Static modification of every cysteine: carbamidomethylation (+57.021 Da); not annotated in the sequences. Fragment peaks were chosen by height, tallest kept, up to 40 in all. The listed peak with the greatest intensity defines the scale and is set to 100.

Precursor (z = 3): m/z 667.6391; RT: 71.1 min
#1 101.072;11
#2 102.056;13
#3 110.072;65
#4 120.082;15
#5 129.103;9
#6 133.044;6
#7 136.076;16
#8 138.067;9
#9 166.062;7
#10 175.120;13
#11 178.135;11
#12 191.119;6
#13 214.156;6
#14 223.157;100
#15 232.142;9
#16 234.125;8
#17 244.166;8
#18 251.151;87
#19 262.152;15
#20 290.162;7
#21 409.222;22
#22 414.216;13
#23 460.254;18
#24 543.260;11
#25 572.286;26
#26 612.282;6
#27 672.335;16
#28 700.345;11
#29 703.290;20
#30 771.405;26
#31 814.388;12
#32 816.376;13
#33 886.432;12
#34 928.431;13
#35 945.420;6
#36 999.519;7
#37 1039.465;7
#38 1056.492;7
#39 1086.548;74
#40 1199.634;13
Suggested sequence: LHYECLEQNNQYFSR
Confidence: 99%
PTMs: only the fixed ones
Elemental formula: C87H125N25O28S
Calculated mass: 1999.8847 Da
Precursor error: +5.4 ppm
Intensity explained: 67%
Bonds covered: 13 of 14
Source protein: NADH-ubiquinone oxidoreductase (CAALFM_CR02620CA, Q5A222)
Observed mass: 1999.895 Da
Stretches of unproven order: L1-H2
Annotated peaks: imm Q (101.072), imm E (102.056), imm H (110.072), imm F (120.082), imm C(cam) (133.044), imm Y (136.076), y1 (175.120), a2 (223.157), b2 (251.151), y2 (262.152), y3 (409.222), b3 (414.216), b4 (543.260), y4 (572.286), y5 (700.345), b5 (703.290), y6 (814.388), b6 (816.376), y7 (928.431), b7 (945.420), y8-NH3 (1039.465), y8 (1056.492)

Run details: Origin (species): Candida albicans. Experimental condition: material: isolated mitochondria; extract: FASP trypsin digest. Digestion enzyme: trypsin. Setup: LTQ Orbitrap Elite, HCD.